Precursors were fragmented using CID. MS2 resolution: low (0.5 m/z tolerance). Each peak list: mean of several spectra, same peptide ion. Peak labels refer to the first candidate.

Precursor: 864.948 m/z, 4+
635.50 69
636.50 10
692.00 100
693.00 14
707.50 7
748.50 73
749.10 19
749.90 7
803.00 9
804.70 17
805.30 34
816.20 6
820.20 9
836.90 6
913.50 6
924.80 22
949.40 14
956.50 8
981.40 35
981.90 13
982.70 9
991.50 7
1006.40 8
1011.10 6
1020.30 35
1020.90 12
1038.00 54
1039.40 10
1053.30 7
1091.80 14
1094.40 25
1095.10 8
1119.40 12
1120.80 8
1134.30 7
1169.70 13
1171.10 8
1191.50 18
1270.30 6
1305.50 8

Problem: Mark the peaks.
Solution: 816.20 is y7 | 913.50 is y8 | 635.50 is y11^2 | 692.00 is y12^2 | 748.50 is y13^2 | 805.30 is y14^2 | 991.50 is y17^2 | 1020.30 is y18^2 | 1169.70 is y21^2 | 836.90 is y23^3 | 1091.80 is y29^3 | 820.20 is b7 | 949.40 is b8 | 1006.40 is b9 | 1119.40 is b10 | 1305.50 is b12 | 803.00 is b15^2 | 924.80 is b17^2 | 981.40 is b18^2 | 1038.00 is b19^2 | 1094.40 is b20^2 | 1011.10 is y18-H2O^2

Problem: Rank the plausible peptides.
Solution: ALIDMYIEGIADLGEMILLLPVC[+57.0215]PPEEKDAK (confident, 99%)

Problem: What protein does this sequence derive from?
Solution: Glutathione S-transferase A1 (GSTA1, P08263), residues 90 to 120.